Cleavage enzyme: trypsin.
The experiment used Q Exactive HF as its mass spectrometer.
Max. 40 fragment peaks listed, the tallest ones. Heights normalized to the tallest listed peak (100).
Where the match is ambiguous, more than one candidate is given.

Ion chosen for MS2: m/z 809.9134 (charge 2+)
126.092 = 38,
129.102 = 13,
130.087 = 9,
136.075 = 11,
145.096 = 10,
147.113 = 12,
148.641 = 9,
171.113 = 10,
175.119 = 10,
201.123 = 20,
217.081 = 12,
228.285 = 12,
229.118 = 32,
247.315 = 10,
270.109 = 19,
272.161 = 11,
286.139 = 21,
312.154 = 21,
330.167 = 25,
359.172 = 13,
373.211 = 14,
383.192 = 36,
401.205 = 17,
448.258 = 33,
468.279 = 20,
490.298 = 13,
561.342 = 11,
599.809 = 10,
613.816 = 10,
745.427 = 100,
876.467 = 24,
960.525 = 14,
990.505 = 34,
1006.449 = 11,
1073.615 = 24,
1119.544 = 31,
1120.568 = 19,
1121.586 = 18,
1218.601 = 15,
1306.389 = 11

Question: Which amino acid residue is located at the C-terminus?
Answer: Lysine (K).

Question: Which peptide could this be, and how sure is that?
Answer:
1. LDTAVENMPSLK(+42.01)MK | firm, 99%

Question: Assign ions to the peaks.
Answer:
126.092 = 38 imm. K(ac)-NH3,
129.102 = 13 y(1)-H2O,
130.087 = 9 y(1)-NH3,
136.075 = 11 unknown,
145.096 = 10 unknown,
147.113 = 12 y(1),
148.641 = 9 unknown,
171.113 = 10 int(AV),
175.119 = 10 unknown,
201.123 = 20 a(2),
217.081 = 12 int(DT),
228.285 = 12 unknown,
229.118 = 32 b(2),
247.315 = 10 unknown,
270.109 = 19 unknown,
272.161 = 11 int(TAV),
286.139 = 21 unknown,
312.154 = 21 b(3)-H2O,
330.167 = 25 b(3),
359.172 = 13 unknown,
373.211 = 14 a(4),
383.192 = 36 b(4)-H2O,
401.205 = 17 b(4),
448.258 = 33 y(3),
468.279 = 20 int(PSLK(+42.01)),
490.298 = 13 unknown,
561.342 = 11 y(4),
599.809 = 10 unknown,
613.816 = 10 unknown,
745.427 = 100 y(6),
876.467 = 24 y(7),
960.525 = 14 unknown,
990.505 = 34 y(8),
1006.449 = 11 unknown,
1073.615 = 24 unknown,
1119.544 = 31 y(9),
1120.568 = 19 unknown,
1121.586 = 18 unknown,
1218.601 = 15 y(10),
1306.389 = 11 unknown

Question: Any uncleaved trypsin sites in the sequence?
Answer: There are none.